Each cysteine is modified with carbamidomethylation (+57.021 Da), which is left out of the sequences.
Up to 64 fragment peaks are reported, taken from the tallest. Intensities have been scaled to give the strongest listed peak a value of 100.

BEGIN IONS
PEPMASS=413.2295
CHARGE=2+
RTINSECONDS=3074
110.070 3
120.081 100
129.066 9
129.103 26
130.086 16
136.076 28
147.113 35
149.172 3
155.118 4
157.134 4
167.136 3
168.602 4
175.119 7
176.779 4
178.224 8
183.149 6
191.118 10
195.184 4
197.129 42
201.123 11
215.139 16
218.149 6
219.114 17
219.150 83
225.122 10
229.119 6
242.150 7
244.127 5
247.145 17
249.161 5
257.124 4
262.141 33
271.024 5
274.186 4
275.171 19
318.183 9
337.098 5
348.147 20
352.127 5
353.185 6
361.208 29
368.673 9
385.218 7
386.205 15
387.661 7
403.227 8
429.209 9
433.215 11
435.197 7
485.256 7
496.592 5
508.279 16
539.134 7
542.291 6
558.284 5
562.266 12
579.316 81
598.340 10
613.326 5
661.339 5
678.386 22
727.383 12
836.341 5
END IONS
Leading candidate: FVGFLDK [65%]
Fragment annotation: imm. F = 120.081, y1-H2O = 129.103, y1-NH3 = 130.086, y1 = 147.113, internal LD-CO = 201.123, a2 = 219.150, internal LD = 229.119, y2-H2O = 244.127, b2 = 247.145, y2 = 262.141, internal GFL = 318.183, y5 = 579.316, b6-H2O = 661.339, y6 = 678.386

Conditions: The protease used was trypsin. Spectra were acquired by HCD fragmentation; the instrument was Orbitrap Fusion Lumos.